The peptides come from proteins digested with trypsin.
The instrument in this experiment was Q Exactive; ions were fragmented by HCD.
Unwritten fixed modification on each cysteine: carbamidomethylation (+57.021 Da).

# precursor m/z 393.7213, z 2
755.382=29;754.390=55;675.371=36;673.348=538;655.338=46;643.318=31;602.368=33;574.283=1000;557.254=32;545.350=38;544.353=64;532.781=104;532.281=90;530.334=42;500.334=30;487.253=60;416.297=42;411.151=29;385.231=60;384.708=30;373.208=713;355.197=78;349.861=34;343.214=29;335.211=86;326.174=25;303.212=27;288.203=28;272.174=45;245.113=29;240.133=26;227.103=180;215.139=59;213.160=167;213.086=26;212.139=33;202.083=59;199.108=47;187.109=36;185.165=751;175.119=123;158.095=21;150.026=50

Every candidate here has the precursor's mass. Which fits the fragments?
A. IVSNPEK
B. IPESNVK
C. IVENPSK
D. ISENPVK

Answer A: IVSNPEK.

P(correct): 0.95
Assignments:
m/z 185.165: a2
m/z 187.109: internal VS
m/z 199.108: internal PE-CO
m/z 202.083: internal SN
m/z 213.160: b2
m/z 227.103: internal PE
m/z 355.197: y3-H2O
m/z 373.208: y3
m/z 487.253: y4
m/z 557.254: y5-NH3
m/z 574.283: y5
m/z 655.338: y6-H2O
m/z 673.348: y6